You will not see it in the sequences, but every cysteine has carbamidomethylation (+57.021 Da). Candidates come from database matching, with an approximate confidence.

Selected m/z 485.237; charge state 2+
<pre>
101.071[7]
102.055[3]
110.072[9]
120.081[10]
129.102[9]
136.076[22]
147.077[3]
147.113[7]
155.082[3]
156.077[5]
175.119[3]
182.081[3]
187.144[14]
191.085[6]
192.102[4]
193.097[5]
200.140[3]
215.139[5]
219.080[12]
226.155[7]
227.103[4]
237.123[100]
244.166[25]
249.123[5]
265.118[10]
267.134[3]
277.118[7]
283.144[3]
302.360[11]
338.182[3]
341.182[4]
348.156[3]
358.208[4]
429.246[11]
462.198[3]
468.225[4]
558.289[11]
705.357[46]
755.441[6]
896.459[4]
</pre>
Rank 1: TYFEANPK, probability 0.99
Elemental formula: C45H64N10O14 | Share of listed intensity explained: 70% | Backbone bonds with an ion: 6 of 7 | Precursor neutral mass: 968.459 Da | Residues whose order the peaks leave open: T1-Y2
Peak labels:
102.06 immonium E
120.08 immonium F
129.10 y1-H2O
136.08 immonium Y
147.11 y1
226.16 y2-H2O
237.12 a2
244.17 y2
249.12 int. FE-CO
265.12 b2
277.12 int. FE
341.18 y3-NH3
348.16 int. FEA
358.21 y3
429.25 y4
462.20 int. FEAN
558.29 y5
705.36 y6

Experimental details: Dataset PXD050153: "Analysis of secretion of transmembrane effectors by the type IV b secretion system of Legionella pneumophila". The sample was prepared from Legionella pneumophila. Cleaved with trypsin. Fragment spectra were generated by HCD and measured on Q Exactive.